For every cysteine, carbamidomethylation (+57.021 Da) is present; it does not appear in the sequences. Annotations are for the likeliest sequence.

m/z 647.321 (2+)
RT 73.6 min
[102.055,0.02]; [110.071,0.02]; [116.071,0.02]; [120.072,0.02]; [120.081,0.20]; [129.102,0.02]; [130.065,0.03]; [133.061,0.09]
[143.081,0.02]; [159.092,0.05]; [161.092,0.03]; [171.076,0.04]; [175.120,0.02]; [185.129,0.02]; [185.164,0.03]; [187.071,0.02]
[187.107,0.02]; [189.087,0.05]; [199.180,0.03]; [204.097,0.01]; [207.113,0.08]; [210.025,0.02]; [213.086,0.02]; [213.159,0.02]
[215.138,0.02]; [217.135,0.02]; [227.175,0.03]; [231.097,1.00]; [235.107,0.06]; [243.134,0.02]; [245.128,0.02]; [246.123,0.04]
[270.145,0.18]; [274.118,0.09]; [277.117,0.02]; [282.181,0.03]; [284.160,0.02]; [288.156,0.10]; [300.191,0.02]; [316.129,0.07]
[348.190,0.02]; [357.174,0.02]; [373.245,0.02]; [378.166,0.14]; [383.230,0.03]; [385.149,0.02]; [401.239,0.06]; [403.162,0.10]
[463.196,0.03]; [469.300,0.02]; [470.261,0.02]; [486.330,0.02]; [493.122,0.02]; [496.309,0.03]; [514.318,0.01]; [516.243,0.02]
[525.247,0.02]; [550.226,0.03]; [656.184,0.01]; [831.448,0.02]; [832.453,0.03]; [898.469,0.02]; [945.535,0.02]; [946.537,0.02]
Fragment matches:
231.097,y2 +PD
378.166,y3 +F
189.087,b2 +TS
288.156,b3 +V
401.239,b4 +L
514.318,b5 +L
213.086,y2-H2O
171.076,b2-H2O
270.145,b3-H2O
383.230,b4-H2O
496.309,b5-H2O
898.469,b8-H2O
161.092,a2
373.245,a4
486.330,a5
185.164,internal VL-CO
187.107,internal SV
199.180,internal LL-CO
213.159,internal VL
217.135,internal FP-CO
227.175,internal LL
245.128,internal FP
246.123,internal SW-CO
274.118,internal SW
277.117,internal EF
282.181,internal SVL-H2O
300.191,internal SVL
316.129,internal WE
385.149,internal SWE-H2O
403.162,internal SWE
463.196,internal WEF
516.243,internal LSWE
550.226,internal SWEF
102.055,immonium E
120.081,immonium F
159.092,immonium W
ID: TSVLLSWEFPD
How sure: 99%
PTMs: none; Calculated monoisotopic mass: 1292.6289 Da; Intensity explained: 80%; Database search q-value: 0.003; Order taken from the database: T1-S2, S6-E8, P10-D11

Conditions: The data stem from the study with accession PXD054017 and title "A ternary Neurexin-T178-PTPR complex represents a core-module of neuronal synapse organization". The study's record names Mus musculus and Rattus norvegicus. Peptides were generated by digestion with trypsin.